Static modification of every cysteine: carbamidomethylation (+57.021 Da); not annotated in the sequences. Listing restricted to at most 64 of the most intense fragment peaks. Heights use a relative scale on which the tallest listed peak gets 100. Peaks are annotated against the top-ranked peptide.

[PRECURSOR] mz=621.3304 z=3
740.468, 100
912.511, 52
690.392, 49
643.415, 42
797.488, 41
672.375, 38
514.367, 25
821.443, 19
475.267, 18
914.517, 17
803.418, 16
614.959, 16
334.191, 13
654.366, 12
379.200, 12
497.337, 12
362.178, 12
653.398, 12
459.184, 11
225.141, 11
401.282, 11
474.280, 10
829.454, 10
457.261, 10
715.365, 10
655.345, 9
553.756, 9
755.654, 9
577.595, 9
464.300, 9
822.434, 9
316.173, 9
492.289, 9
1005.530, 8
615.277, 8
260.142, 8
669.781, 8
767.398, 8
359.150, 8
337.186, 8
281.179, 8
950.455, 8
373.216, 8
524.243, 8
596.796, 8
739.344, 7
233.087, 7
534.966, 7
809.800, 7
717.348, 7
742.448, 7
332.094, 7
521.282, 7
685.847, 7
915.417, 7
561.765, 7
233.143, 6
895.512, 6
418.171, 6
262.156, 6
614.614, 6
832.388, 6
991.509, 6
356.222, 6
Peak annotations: 740.468: y6 | 912.511: y8 | 690.392: b6 | 643.415: y5 | 797.488: y7 | 672.375: b6-H2O | 514.367: y4 | 821.443: b7 | 475.267: b4-NH3 | 803.418: b7-H2O | 497.337: y4-NH3 | 362.178: b3-NH3 | 401.282: y3 | 474.280: b4-H2O | 464.300: a4 | 492.289: b4 | 337.186: b6-NH3++ | 524.243: b9-H2O++ | 521.282: y9++ | 685.847: y12++ | 561.765: b10++
Shortlist: {"QLHIPTMEN[+0.9840]GPELILR": "99%"}
PTMs: deamidation on N9
Chemical formula: C82H136N22O25S
Mass error: -4.0 ppm
From protein: Branched-chain-amino-acid aminotransferase, mitochondrial (Bcat2, O35855)
Taxon: Mus musculus
Precursor neutral mass: 1860.969 Da
Order not fixed by the main ion series: Q1-I4, P5-T6, I14-R16

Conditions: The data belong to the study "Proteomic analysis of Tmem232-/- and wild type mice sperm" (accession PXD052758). Source organism: Mus musculus. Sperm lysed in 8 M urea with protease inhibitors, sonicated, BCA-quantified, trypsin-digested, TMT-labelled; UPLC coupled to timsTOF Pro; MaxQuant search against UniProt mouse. The sample: material: sperm from caudal epididymis; time: 8 weeks old; multiplexed genotypes: Tmem232 knockout and wild type. Protease used: trypsin. Recorded on timsTOF Pro. Fragment m/z values are singly charged equivalents where a charge could be assigned, and as recorded otherwise.